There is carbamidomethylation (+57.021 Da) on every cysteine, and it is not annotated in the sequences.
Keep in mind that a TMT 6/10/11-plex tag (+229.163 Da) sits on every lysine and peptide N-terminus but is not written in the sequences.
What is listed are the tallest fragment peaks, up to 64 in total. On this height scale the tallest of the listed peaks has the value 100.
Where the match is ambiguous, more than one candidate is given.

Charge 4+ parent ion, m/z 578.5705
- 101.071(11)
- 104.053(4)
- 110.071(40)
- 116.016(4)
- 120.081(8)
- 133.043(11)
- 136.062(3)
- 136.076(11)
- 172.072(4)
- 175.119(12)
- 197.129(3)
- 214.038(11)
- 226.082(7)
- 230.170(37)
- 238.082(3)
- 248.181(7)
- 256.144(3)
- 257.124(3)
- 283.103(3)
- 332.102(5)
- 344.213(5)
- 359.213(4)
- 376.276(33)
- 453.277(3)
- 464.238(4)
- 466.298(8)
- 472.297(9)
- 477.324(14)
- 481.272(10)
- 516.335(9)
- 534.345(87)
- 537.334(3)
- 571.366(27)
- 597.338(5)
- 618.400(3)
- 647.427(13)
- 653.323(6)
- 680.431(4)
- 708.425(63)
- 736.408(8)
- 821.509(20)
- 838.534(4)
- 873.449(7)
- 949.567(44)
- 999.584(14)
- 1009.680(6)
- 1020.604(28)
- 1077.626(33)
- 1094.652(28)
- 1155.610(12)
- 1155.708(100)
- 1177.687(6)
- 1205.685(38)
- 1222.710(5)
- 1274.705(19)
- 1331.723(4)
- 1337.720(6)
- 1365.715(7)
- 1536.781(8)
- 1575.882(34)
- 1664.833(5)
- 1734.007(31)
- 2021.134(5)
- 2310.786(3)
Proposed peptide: EIVHIQAGQCGNQIGTK
Confidence: very strong, 99%
Not ruled out: none found
Modifications: only the fixed ones
Error: +0.4 ppm
Matched intensity: 58%
Source protein: Tubulin beta-6 chain (TUBB6, Q9BUF5)
Position in protein: 3-19
Stretches of unproven order: G11-N12
Annotation: 101.071 -> Q immonium, 110.071 -> H immonium, 133.043 -> C(cam) immonium, 172.072 -> internal GN, 230.170 -> cleaved tag, 257.124 -> internal QAG, 332.102 -> internal CGN, 359.213 -> b1, 376.276 -> y1, 472.297 -> b2, 477.324 -> y2, 516.335 -> y3-H2O, 534.345 -> y3, 571.366 -> b3, 647.427 -> y4, 680.431 -> a4, 708.425 -> b4, 821.509 -> b5, 949.567 -> b6, 1020.604 -> b7, 1077.626 -> b8, 1177.687 -> a9, 1205.685 -> b9, 1337.720 -> a10, 1365.715 -> b10, 1536.781 -> b12, 1664.833 -> b13

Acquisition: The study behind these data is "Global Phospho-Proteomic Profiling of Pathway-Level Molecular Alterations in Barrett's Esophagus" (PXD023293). Sample origin: Homo sapiens. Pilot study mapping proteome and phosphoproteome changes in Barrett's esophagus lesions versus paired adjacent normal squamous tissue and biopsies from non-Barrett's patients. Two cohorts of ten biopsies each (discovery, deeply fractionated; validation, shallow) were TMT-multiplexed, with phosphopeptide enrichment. Experimental condition: material: esophageal biopsy; multiplexed: Barrett's esophagus, paired adjacent normal and non-Barrett's control biopsies. The digestion used trypsin. The measurements were made on Q Exactive HF-X. Processing: isotope clusters collapsed and converted to charge 1; other peaks left as measured.